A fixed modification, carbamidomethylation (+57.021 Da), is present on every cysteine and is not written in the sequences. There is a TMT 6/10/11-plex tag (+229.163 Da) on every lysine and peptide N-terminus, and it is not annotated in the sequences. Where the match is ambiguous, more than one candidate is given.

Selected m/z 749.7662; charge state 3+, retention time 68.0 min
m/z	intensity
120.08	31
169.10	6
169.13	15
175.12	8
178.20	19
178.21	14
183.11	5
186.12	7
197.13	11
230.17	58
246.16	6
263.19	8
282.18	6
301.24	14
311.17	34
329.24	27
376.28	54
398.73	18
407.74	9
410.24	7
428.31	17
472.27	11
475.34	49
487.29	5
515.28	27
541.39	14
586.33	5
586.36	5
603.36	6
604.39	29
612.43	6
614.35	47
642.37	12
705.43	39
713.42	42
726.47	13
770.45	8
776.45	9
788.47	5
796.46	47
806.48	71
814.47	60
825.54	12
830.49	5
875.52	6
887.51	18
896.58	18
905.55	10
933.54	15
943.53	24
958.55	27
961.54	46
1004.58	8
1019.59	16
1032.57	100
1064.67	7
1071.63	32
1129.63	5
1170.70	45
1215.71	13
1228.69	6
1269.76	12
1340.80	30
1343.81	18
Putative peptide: PGMVVTFAPVNVTTEVK (confidence 99%)
Modified residues: only the fixed ones
Molecular formula: C97[13C]8H173N21[15N]2O28S
Calculated monoisotopic mass: 2246.2750 Da
Precursor mass error: +0.8 ppm
Intensity explained: 65%
Bond coverage: 14 of 16
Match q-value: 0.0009
Protein's organism: Mus musculus
Order not shown by the fragments: P1-M3
Ions assigned:
376.28 → y1
475.34 → y2
604.39 → y3
705.43 → y4
806.48 → y5
905.55 → y6
1019.59 → y7
1215.71 → y9
515.28 → b3
614.35 → b4
713.42 → b5
814.47 → b6
961.54 → b7
1032.57 → b8
1129.63 → b9
1228.69 → b10
788.47 → y5-H2O
796.46 → b6-H2O
943.53 → b7-H2O
487.29 → a3
586.36 → a4
933.54 → a7
1004.58 → a8
169.10 → AP internal
169.13 → PV-CO internal
197.13 → PV internal
311.17 → PVN internal
410.24 → PVNV internal
120.08 → F immonium
230.17 → whole tag

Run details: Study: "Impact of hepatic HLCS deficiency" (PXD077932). Material from Mus musculus was analysed. Sample conditions: run type: fraction series; material: liver; genotype: Hlcs floxed; time: 24 h fasted; tmt mix: eGFP-injected control and iCre-injected Hlcs liver knockout; fraction: 24. Enzymatic digestion was performed using trypsin. Instrument used: Orbitrap Fusion Lumos. Fragmentation used: HCD.